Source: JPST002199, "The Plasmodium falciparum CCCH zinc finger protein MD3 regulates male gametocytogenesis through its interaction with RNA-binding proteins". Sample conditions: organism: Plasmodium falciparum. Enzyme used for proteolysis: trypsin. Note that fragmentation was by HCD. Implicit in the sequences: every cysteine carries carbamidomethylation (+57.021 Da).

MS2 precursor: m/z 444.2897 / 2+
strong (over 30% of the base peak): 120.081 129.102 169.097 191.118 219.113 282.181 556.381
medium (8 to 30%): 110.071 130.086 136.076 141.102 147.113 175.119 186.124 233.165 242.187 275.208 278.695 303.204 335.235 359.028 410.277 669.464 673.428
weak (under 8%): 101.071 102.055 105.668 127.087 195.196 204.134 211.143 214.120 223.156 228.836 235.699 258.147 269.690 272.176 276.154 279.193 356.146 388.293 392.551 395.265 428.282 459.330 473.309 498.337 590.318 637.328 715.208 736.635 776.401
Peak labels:
  147.113 y1 +K
  275.208 y2 +K
  388.293 y3 +L
  459.330 y4 +A
  556.381 y5 +P
  278.695 y5(2+)
  669.464 y6 +L
  335.235 y6(2+)
  219.113 b2 +AF
  129.102 y1-H2O
  130.086 y1-NH3
  191.118 a2
  141.102 internal PA-CO
  169.097 internal PA
  211.143 internal LP
  242.187 internal LK
  282.181 internal LPA
  395.265 internal LPAL
  410.277 internal PALK
  120.081 imm F
Sequence: AFLPALKK
Est. probability: 99%
Modifications: none
Molecular formula: C44H74N10O9
Calculated monoisotopic mass: 886.5640 Da
Explained intensity: 72%
Backbone bonds with an ion: 6 of 7
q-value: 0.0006